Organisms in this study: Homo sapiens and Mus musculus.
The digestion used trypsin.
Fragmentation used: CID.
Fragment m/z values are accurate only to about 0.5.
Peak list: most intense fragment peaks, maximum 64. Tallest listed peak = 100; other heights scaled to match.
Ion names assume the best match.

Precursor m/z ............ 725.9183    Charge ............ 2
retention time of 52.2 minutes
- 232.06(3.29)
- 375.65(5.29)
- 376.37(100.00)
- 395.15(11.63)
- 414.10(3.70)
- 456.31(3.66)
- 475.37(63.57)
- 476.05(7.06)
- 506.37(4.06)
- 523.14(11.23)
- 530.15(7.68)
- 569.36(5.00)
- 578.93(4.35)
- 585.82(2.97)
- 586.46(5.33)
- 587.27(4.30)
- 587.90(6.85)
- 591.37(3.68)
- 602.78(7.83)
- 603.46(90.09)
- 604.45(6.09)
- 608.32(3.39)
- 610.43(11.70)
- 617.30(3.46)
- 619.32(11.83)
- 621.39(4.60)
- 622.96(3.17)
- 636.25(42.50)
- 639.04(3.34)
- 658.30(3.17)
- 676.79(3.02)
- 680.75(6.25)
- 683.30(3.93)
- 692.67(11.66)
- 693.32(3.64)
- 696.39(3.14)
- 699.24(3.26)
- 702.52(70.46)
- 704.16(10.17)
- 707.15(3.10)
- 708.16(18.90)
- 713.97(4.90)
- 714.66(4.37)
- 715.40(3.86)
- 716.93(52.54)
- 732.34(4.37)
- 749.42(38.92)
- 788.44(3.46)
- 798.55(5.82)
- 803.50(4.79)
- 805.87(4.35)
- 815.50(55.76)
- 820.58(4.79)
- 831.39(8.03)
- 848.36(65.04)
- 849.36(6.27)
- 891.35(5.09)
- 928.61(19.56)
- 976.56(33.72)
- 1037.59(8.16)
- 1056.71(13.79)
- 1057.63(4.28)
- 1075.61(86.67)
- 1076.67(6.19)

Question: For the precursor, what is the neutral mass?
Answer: (m/z − 1.00728) × 2 = 1449.822 Da.

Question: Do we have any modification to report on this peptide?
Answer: Yes: carbamidomethylation on C1 and a TMT 6/10/11-plex tag on K10.

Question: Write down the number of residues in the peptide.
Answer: The peptide has 10 residues.

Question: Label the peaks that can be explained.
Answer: 376.37 y1; 603.46 y3; 1075.61 b9; 702.52 y4; 848.36 b7; 475.37 y2; 815.50 y5; 716.93 prec-H2O 2+; 636.25 b5; 749.42 b6; 976.56 b8; 928.61 y6; 1056.71 y7; 619.32 b5-NH3; 610.43 y8 2+; 395.15 b3; 523.14 b4; 831.39 b7-NH3; 849.36 b7 13C; 1076.67 b9 13C; 604.45 y3 13C; 798.55 y5-NH3; 586.46 y3-NH3; 732.34 b6-NH3; 608.32 a5; 232.06 b2

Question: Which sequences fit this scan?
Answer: C[Carbamidomethyl]AYQILVQVK[TMT6plex]
Confidence in the match: secure

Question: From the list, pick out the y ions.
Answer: y1, y2, y3, y4, y5, y6, y7 and y8.

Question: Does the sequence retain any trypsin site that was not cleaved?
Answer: There are none.

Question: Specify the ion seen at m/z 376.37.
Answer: The signal at m/z 376.37 corresponds to y1, namely the last residue (K), charge 1+.

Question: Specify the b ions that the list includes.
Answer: b2, b3, b4, b5, b6, b7, b8 and b9.